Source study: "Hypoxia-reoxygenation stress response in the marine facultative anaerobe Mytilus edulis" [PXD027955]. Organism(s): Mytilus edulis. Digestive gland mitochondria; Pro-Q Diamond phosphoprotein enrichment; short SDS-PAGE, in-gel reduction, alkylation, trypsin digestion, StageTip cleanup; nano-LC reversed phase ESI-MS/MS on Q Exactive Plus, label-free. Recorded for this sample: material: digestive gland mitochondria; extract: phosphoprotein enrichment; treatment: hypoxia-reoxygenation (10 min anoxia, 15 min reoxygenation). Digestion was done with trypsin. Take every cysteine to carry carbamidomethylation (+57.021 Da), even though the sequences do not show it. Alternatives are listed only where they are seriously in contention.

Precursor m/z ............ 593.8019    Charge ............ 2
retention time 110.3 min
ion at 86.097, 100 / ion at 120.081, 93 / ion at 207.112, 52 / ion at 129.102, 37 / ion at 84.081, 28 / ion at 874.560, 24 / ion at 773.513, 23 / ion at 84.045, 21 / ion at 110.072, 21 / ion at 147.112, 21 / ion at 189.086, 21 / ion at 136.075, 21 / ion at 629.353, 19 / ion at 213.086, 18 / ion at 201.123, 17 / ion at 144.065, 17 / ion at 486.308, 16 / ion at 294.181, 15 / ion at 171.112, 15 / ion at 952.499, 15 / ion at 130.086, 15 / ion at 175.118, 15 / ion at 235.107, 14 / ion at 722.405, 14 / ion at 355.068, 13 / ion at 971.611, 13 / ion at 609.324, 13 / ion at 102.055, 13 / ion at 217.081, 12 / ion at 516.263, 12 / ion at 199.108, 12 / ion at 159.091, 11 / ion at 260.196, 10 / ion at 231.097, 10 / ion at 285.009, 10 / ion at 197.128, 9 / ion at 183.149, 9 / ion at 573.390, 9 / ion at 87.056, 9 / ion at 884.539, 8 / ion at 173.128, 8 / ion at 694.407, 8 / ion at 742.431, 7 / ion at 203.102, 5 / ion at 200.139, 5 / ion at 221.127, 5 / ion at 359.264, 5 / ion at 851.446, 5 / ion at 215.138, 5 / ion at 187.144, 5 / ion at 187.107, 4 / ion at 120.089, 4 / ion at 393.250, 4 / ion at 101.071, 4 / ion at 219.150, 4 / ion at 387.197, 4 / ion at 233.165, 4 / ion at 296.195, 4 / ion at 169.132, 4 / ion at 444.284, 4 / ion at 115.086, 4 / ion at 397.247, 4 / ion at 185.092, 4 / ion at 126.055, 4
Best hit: SFTEITDVFK
Probability correct: 0.99
Formula: C55H83N11O18
Matched intensity: 49%
Taxon: Mytilus edulis
Neutral mass: 1185.589 Da
Residues whose order the peaks leave open: S1-F2, T6-D7
Labelled peaks:
84.05	immonium E-H2O
84.08	immonium K-NH3
86.10	immonium L/I
102.06	immonium E
120.08	immonium F
129.10	y1-H2O
130.09	y1-NH3
147.11	y1
207.11	a2
235.11	b2
294.18	y2
393.25	y3
609.32	y5
722.41	y6
851.45	y7
952.50	y8
Probably co-isolated: DTPTSLLTVLK, charge 2, m/z 594.35; its peaks: b2 217.08, y2 260.20, y3 359.26, y7 773.51, y8 874.56, y9 971.61